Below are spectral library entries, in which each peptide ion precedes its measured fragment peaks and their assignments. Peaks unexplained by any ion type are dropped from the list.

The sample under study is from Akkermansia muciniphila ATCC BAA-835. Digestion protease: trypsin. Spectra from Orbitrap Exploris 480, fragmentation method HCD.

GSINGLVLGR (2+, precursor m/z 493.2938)
```text
117.066,0.04 a2
127.050,0.01 b2-H2O
144.077,0.02 internal NG-CO
145.061,0.05 b2
172.072,0.03 internal NG
173.129,0.06 internal SI-CO
175.119,0.06 y1
200.139,0.02 internal IN-CO
201.124,0.02 internal SI
215.113,0.02 y2-NH3
228.134,0.09 internal IN
230.148,0.02 a3
232.140,0.14 y2
240.134,0.19 b3-H2O
258.144,0.02 b3
285.155,0.07 internal ING
328.199,0.03 y3-NH3
345.224,0.25 y3
354.177,0.02 b4-H2O
355.162,0.02 b4-NH3
372.188,0.02 b4
384.225,0.02 internal NGLV
411.199,0.02 b5-H2O
412.182,0.06 b5-NH3
427.265,0.02 y4-NH3
444.292,0.50 y4
484.282,0.02 prec-H2O++
525.265,0.02 b6-NH3
557.377,0.16 y5
614.398,0.67 y6
711.415,0.22 y7-NH3
728.441,1.00 y7
824.497,0.07 y8-NH3
841.526,0.07 y8
```
How sure: very high